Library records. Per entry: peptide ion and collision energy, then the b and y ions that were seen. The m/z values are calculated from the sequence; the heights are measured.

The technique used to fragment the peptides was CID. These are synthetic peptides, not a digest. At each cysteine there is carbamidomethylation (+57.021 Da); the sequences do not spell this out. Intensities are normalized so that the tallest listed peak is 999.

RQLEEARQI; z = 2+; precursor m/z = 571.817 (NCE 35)
398.2510	97	b_3
442.2408	644	b_7^2
487.2987	967	y_4
506.2701	548	b_8^2
527.2936	387	b_4
616.3413	226	y_5
656.3362	999	b_5
727.3734	226	b_6
745.3839	64	y_6
858.4680	129	y_7
883.4744	32	b_7
986.5266	161	y_8

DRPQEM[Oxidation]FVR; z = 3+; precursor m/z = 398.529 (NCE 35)
136.5713	34	b_2^2
175.1190	204	y_1
185.0977	23	b_3^2
211.1315	57	y_3^2
249.1270	125	b_4^2
272.1353	443	b_2
274.1874	284	y_2
284.6492	340	y_4^2
313.6483	352	b_5^2
349.1705	204	y_5^2
369.1881	102	b_3
387.1660	999	b_6^2
413.1998	23	y_6^2
421.2558	954	y_3
460.7002	136	b_7^2
461.7262	590	y_7^2
497.2467	340	b_4
510.2344	114	b_8^2
539.7767	11	y_8^2
568.2912	409	y_4
626.2892	170	b_5
697.3338	114	y_5
773.3246	34	b_6

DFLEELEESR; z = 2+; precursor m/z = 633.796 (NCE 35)
262.1510	330	y_2
263.1026	440	b_2
317.1638	20	y_5^2
376.1867	270	b_3
391.1936	470	y_3
446.2064	20	y_7^2
502.7484	440	y_8^2
505.2293	350	b_4
520.2361	799	y_4
576.2826	50	y_9^2
747.3560	539	b_6
762.3629	809	y_6
876.3986	300	b_7
891.4054	999	y_7
1004.4895	539	y_8
1005.4412	400	b_8
1092.4731	150	b_9

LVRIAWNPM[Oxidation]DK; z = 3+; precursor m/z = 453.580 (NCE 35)
185.1341	90	b_3^2
213.1598	60	b_2
253.6176	180	y_4^2
262.1397	10	y_2
277.1947	30	b_5^2
310.6391	110	y_5^2
369.2609	60	b_3
370.2343	300	b_6^2
403.6787	120	y_6^2
409.1751	30	y_3
427.2558	669	b_7^2
439.1973	60	y_7^2
475.7822	20	b_8^2
482.3449	20	b_4
506.2279	999	y_4
549.2999	20	b_9^2
553.3820	160	b_5
573.7899	320	y_9^2
606.8134	80	b_10^2
620.2708	240	y_5
623.3240	100	y_10^2
739.4614	100	b_6
806.3502	50	y_6
853.5043	80	b_7

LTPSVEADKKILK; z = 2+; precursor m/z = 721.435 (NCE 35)
260.1969	10	y_2
373.2809	10	y_3
501.3759	20	y_4
522.3266	20	y_9^2
565.8426	20	y_10^2
614.3690	999	y_11^2
629.4709	60	y_5
648.3821	40	b_12^2
664.8928	50	y_12^2
744.4978	20	y_6
813.3989	20	b_8
815.5349	40	y_7
944.5775	60	y_8
1043.6459	20	y_9
1069.5887	10	b_10
1130.6780	10	y_10
1182.6729	20	b_11
1227.7307	60	y_11
1295.7570	20	b_12

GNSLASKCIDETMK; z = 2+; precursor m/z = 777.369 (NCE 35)
259.1037	10	b_3
278.1533	50	y_2
329.6796	90	b_7^2
372.1878	20	b_4
379.2010	240	y_3
409.6949	20	b_8^2
443.2249	20	b_5
448.6963	10	y_7^2
466.2369	40	b_9^2
508.2436	390	y_4
512.7437	30	y_8^2
530.2569	20	b_6
556.2598	40	y_9^2
588.2717	20	b_11^2
591.7783	310	y_10^2
623.2705	579	y_5
638.7955	30	b_12^2
648.3203	50	y_11^2
658.3519	270	b_7
691.8364	50	y_12^2
704.3158	50	b_13^2
736.3546	270	y_6
748.8578	260	y_13^2
818.3825	90	b_8
896.3852	999	y_7
931.4666	270	b_9
1024.4802	10	y_8
1046.4935	370	b_10
1111.5122	20	y_9
1175.5361	190	b_11
1276.5837	90	b_12
1407.6243	200	b_13

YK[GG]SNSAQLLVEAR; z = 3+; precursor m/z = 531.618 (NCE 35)
175.1190	30	y_1
246.1561	80	y_2
247.1239	10	b_3^2
294.1792	60	y_5^2
347.6614	10	b_5^2
350.7213	110	y_6^2
375.1987	460	y_3
383.1799	120	b_6^2
406.2085	110	b_2
414.7505	110	y_7^2
447.2092	240	b_7^2
450.2691	20	y_8^2
474.2671	999	y_4
493.2405	90	b_3
503.7513	789	b_8^2
560.2933	569	b_9^2
587.3511	519	y_5
594.3226	30	y_11^2
607.2834	30	b_4
609.8275	180	b_10^2
674.3488	100	b_11^2
694.3155	40	b_5
700.4352	270	y_6
709.8674	30	b_12^2
715.3915	40	y_12^2
765.3526	140	b_6
828.4938	190	y_7
893.4112	90	b_7
1006.4952	50	b_8

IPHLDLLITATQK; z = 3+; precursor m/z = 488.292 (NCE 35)
211.1441	10	b_2
275.1714	180	y_2
331.1976	420	y_6^2
345.2027	30	b_6^2
376.2191	180	y_3
387.7396	250	y_7^2
401.7447	270	b_7^2
444.2816	310	y_8^2
447.2562	330	y_4
458.2867	849	b_8^2
508.8106	240	b_9^2
544.3292	70	b_10^2
548.3038	999	y_5
558.3372	10	y_10^2
576.3140	40	b_5
594.8530	20	b_11^2
626.8666	30	y_11^2
658.8823	30	b_12^2
661.3879	470	y_6
689.3981	340	b_6
774.4720	10	y_7
802.4822	699	b_7
915.5662	140	b_8

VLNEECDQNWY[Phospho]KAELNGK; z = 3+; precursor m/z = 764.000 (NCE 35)
327.2027	20	b_3
431.2613	20	y_4
456.2453	20	b_4
501.7364	20	y_8^2
560.3038	20	y_5
585.2878	10	b_5
594.7761	30	y_9^2
631.3409	30	y_6
651.7975	40	y_10^2
715.8268	110	y_11^2
773.3403	30	y_12^2
853.3557	50	y_13^2
860.3455	10	b_7
917.8770	120	y_14^2
930.3690	10	b_14^2
982.3983	50	y_15^2
1039.4197	999	y_16^2
1095.9617	60	y_17^2
1102.4470	50	b_9

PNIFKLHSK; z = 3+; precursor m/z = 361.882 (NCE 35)
147.1128	60	y_1
186.1055	90	y_3^2
212.1030	659	b_2
234.1448	220	y_2
242.6475	420	y_4^2
300.6788	30	b_5^2
306.6950	100	y_5^2
325.1870	340	b_3
371.2037	390	y_3
380.2292	450	y_6^2
425.7503	250	b_7^2
436.7713	829	y_7^2
469.2664	330	b_8^2
472.2554	180	b_4
484.2878	679	y_4
493.7927	999	y_8^2
600.3504	90	b_5
612.3828	140	y_5
713.4344	20	b_6
759.4512	170	y_6

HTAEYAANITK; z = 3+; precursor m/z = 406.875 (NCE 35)
147.1128	60	y_1
220.1004	20	b_4^2
238.1474	40	y_4^2
239.1139	20	b_2
248.1605	90	y_2
273.6659	180	y_5^2
301.6321	150	b_5^2
309.1845	440	y_6^2
310.1510	60	b_3
337.1506	959	b_6^2
361.2445	110	y_3
372.6692	300	b_7^2
390.7162	240	y_7^2
429.6907	30	b_8^2
439.1936	410	b_4
455.2375	20	y_8^2
475.2875	330	y_4
486.2327	220	b_9^2
490.7560	30	y_9^2
536.7565	210	b_10^2
541.2798	10	y_10^2
546.3246	999	y_5
602.2569	699	b_5
617.3617	320	y_6
673.2940	190	b_6
744.3311	20	b_7
780.4250	30	y_7
858.3741	20	b_8

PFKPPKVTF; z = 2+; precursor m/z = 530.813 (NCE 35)
166.0863	90	y_1
245.1284	210	b_2
267.1339	100	y_2
344.7050	10	y_6^2
348.2156	40	b_6^2
366.2024	50	y_3
373.2234	170	b_3
397.7498	60	b_7^2
408.7525	140	y_7^2
448.2737	370	b_8^2
470.2762	30	b_4
482.2867	60	y_8^2
494.2973	40	y_4
591.3501	40	y_5
688.4028	999	y_6
695.4239	40	b_6
794.4923	100	b_7
816.4978	220	y_7
895.5400	60	b_8
963.5662	40	y_8